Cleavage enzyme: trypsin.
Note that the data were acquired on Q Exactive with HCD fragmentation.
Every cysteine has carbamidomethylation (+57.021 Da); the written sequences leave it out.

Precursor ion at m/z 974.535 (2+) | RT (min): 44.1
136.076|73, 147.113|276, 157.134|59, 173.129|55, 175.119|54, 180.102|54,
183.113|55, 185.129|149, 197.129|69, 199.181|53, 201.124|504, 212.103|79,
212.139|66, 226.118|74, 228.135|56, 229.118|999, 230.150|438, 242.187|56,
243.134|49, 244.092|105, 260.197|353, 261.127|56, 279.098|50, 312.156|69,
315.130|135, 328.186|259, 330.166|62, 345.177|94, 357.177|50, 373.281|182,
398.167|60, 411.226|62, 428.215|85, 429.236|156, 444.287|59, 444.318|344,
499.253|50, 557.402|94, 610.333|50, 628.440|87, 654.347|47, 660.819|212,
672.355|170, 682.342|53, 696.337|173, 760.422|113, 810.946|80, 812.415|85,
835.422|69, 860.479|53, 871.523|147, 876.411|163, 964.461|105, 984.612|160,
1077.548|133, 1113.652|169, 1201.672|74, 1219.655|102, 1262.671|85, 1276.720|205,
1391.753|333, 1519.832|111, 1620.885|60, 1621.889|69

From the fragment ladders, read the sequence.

The 2+ precursor ion, m/z 974.535, has neutral mass 1947.055 Da.

y series, C-terminal residue first, counted from water plus a proton (19.018):
y1 147.113: +128.095 = K
y2 260.197: +113.084 = L/I
y3 373.281: +113.084 = L/I
y4 444.318: +71.037 = A
y5 557.402: +113.084 = L/I
y6 628.440: +71.038 = A
y8 871.523: +243.083 = maybe D + Q, or E + N, or G + W; order not shown
y9 984.612: +113.089 = L/I
y10 1113.652: +129.040 = E
y11 1276.720: +163.068 = Y
y12 1391.753: +115.033 = D
y13 1519.832: +128.079 = K
y14 1620.885: +101.053 = T
Spacing between the final y ion and MH+: 327.18 = a gap (residues unknown)

From a start of one proton (1.007), the b ions read from the N-terminal end:
b2 229.118: +228.111 = maybe D + L/I, or E + V, or M + P; order not shown
b3 328.186: +99.068 = V
b4 429.236: +101.050 = T
b6 672.355: +243.119 = maybe D + K, or G + W, or R + S; order not shown
b7 835.422: +163.067 = Y
b8 964.461: +129.039 = E
b9 1077.548: +113.087 = L/I

Result: [228.111 Da]VTKDYEL[243.083 Da]ALALLK, incomplete where a mass is shown. I and L are not distinguished.

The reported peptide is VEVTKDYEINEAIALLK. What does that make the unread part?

VE weighs 228.111, for the gap of 228.111.
NE weighs 243.086, for the gap of 243.083.
Peptide mass: 1947.056 Da (calculated).

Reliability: confident
Fragment annotation: {"Y immonium": 136.076, "y1": 147.113, "internal AI-CO": 157.134, "internal AI": 185.129, "a2": 201.124, "internal TK-H2O": 212.139, "internal IN": 228.135, "b2": 229.118, "internal TK": 230.150, "y2-H2O": 242.187, "internal EI": 243.134, "internal NE": 244.092, "y2": 260.197, "internal DY": 279.098, "internal EVT-H2O": 312.156, "internal NEA": 315.130, "b3": 328.186, "internal EVT": 330.166, "internal TKD": 345.177, "internal EIN": 357.177, "y3": 373.281, "b4-H2O": 411.226, "internal INEA": 428.215, "b4": 429.236, "y4": 444.318, "y5": 557.402, "y6": 628.440, "b6-H2O": 654.347, "b11 2+": 660.819, "b6": 672.355, "b12 2+": 696.337, "y13 2+": 760.422, "y14 2+": 810.946, "b7": 835.422, "y15 2+": 860.479, "y8": 871.523, "b8": 964.461, "y9": 984.612, "b9": 1077.548, "y10": 1113.652, "y11": 1276.720, "y12": 1391.753, "y13": 1519.832, "y14": 1620.885, "y14 iso1": 1621.889}